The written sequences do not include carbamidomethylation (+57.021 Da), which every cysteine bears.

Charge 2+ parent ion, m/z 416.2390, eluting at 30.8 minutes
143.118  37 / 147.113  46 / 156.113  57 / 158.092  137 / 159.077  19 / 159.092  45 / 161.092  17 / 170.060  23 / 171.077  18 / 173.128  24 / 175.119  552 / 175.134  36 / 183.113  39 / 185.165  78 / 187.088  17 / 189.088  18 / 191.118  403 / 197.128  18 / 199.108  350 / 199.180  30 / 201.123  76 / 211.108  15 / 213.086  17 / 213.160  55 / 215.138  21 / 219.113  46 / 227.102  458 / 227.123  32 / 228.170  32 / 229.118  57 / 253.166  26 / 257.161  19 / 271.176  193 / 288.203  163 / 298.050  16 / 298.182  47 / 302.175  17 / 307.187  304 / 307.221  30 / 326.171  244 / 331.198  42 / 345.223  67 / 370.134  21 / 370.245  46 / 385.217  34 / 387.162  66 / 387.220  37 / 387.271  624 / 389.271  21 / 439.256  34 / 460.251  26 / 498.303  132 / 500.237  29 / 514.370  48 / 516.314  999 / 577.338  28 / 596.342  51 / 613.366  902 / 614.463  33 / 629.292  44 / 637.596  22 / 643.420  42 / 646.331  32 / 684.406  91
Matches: {"FAPEVLR": "very high, 99%"}
Modified residues: none
Theoretical neutral mass: 830.4650 Da
Precursor mass error: -1.9 ppm
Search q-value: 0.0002
Taxon: Madurella mycetomatis
Observed mass: 830.463 Da
Cleavage: one end was not made by the enzyme
Residues whose order the peaks leave open: none
Matched peaks:
143.118  37 <n/a> / 147.113  46 <n/a> / 156.113  57 <n/a> / 158.092  137 <y1-NH3> / 159.077  19 <n/a> / 159.092  45 <n/a> / 161.092  17 <n/a> / 170.060  23 <n/a> / 171.077  18 <n/a> / 173.128  24 <n/a> / 175.119  552 <y1> / 175.134  36 <n/a> / 183.113  39 <n/a> / 185.165  78 <internal-VL-CO> / 187.088  17 <n/a> / 189.088  18 <n/a> / 191.118  403 <a2> / 197.128  18 <n/a> / 199.108  350 <internal-PE-CO> / 199.180  30 <n/a> / 201.123  76 <internal-EV-CO> / 211.108  15 <internal-EV-H2O> / 213.086  17 <n/a> / 213.160  55 <internal-VL> / 215.138  21 <n/a> / 219.113  46 <b2> / 227.102  458 <internal-PE> / 227.123  32 <n/a> / 228.170  32 <n/a> / 229.118  57 <internal-EV> / 253.166  26 <n/a> / 257.161  19 <n/a> / 271.176  193 <y2-NH3> / 288.203  163 <y2> / 298.050  16 <n/a> / 298.182  47 <y5-H2O++> / 302.175  17 <n/a> / 307.187  304 <y5++> / 307.221  30 <n/a> / 326.171  244 <internal-PEV> / 331.198  42 <n/a> / 345.223  67 <n/a> / 370.134  21 <n/a> / 370.245  46 <y3-NH3> / 385.217  34 <n/a> / 387.162  66 <n/a> / 387.220  37 <n/a> / 387.271  624 <y3> / 389.271  21 <n/a> / 439.256  34 <internal-PEVL> / 460.251  26 <n/a> / 498.303  132 <y4-H2O> / 500.237  29 <n/a> / 514.370  48 <n/a> / 516.314  999 <y4> / 577.338  28 <n/a> / 596.342  51 <y5-NH3> / 613.366  902 <y5> / 614.463  33 <n/a> / 629.292  44 <n/a> / 637.596  22 <n/a> / 643.420  42 <n/a> / 646.331  32 <n/a> / 684.406  91 <y6>

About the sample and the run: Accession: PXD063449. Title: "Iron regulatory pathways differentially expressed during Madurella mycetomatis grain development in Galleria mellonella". organism=Madurella mycetomatis. Sample conditions: strain: MM55; material: mycelia; treatment: iron limitation; time: 7 days; medium: iron-deplete yeast nitrogen base with glucose and glutamine, pH 6.5; extract: SDS lysate, FASP tryptic digest. The peptides result from digestion with trypsin. The peptide ions were fragmented by HCD; the mass spectrometer was Q Exactive.